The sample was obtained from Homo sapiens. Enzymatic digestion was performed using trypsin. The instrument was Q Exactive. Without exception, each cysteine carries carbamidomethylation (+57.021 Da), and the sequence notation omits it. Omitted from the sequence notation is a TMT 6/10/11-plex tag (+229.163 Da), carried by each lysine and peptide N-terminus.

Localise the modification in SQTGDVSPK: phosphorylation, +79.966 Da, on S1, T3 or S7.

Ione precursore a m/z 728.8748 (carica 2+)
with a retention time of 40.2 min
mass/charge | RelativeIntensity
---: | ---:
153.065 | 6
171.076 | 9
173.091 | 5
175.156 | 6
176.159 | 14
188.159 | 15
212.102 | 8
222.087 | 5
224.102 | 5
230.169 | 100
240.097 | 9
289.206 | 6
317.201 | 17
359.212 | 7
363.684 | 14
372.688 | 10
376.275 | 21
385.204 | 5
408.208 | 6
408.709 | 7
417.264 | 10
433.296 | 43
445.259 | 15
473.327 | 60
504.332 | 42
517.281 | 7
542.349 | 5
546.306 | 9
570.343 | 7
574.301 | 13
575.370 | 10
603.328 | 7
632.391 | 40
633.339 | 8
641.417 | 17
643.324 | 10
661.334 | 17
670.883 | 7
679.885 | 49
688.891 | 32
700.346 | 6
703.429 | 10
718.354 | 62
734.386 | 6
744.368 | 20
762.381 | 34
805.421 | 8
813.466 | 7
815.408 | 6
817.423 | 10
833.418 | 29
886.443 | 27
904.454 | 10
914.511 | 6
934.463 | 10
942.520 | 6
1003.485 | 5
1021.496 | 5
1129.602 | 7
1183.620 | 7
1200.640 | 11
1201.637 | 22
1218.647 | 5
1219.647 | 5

The residue carrying it is S7: SQTGDVS(ph)PK. On the basis of b3+ at 546.306, b5+ at 718.354 and b6+ at 817.423, the site that fits is S7, not T3. Judged by b1+ at 317.201, b2+ at 445.259 and b5+ at 718.354, the fit is to S7 and not to S1.

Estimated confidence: high, 99%
Assignments: 230.169 intact tag, 289.206 a1+, 317.201 b1+, 376.275 y1+, 417.264 a2+, 445.259 b2+, 473.327 y2+, 542.349 y3-H3PO4+, 546.306 b3+, 603.328 b4+, 641.417 y4-H3PO4+, 679.885 parent-H3PO4++, 700.346 b5-H2O+, 718.354 b5+, 813.466 y6-H3PO4+, 817.423 b6+, 886.443 b7-H3PO4+, 914.511 y7-H3PO4+